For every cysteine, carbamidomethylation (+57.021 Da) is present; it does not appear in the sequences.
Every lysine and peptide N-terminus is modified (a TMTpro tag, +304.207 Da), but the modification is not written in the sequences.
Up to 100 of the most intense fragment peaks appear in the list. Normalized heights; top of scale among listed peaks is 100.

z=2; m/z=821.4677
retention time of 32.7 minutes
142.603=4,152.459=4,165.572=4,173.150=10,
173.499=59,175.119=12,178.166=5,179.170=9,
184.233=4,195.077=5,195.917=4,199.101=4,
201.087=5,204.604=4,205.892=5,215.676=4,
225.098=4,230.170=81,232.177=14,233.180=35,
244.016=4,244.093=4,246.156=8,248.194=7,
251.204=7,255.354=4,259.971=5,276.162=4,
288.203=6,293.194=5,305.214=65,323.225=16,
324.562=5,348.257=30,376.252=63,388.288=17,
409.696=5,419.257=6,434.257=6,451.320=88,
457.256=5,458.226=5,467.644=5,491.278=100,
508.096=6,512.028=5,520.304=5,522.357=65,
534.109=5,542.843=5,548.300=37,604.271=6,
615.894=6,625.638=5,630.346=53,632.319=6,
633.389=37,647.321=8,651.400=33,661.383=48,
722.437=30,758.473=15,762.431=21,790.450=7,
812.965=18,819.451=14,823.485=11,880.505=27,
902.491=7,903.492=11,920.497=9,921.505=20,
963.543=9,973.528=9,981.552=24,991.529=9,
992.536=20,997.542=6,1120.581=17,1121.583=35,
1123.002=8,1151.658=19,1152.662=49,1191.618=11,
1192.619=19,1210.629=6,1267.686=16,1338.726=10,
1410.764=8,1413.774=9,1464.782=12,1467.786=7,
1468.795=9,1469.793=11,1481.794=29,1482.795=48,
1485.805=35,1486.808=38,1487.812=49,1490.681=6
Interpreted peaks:
ion	m/z
y1 +K	451.320
y2 +A	522.357
y3 +E	651.400
y4 +A	722.437
y5 +T	823.485
y6 +G	880.505
y7 +T	981.552
y9 +GL	1151.658
b1 +A	376.252
b2 +D	491.278
b3 +G	548.300
b4 +L	661.383
b5 +T	762.431
b6 +G	819.451
b7 +T	920.497
b8 +A	991.529
b9 +E	1120.581
b10 +A	1191.618
y3-H2O	633.389
y7-H2O	963.543
b7-H2O	902.491
b8-H2O	973.528
a1	348.257
a3	520.304
int. AE	201.087
tag ion	305.214
Candidate: ADGLTGTAEAK (0.99)
Modifications: only the fixed ones
Formula: C58[13C]14H122N14[15N]4O24
Theoretical neutral mass: 1640.9230 Da
Explained intensity: 44%
Bonds covered: 10 of 10
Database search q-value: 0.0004
Protein match: ArfGAP with GTPase domain, ankyrin repeat and PH domain 1 (Agap1, A0ABK0LSI4)
Location: 792-802
Residues whose order the peaks leave open: none

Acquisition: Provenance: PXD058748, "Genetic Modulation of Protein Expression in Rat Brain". The sample was obtained from Rattus norvegicus. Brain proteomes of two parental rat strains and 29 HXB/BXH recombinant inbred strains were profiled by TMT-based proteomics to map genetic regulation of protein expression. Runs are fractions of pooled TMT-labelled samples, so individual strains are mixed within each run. Recorded for this sample: material: whole brain. Cleavage enzyme: trypsin. Instrument = Orbitrap Fusion; fragmentation = HCD.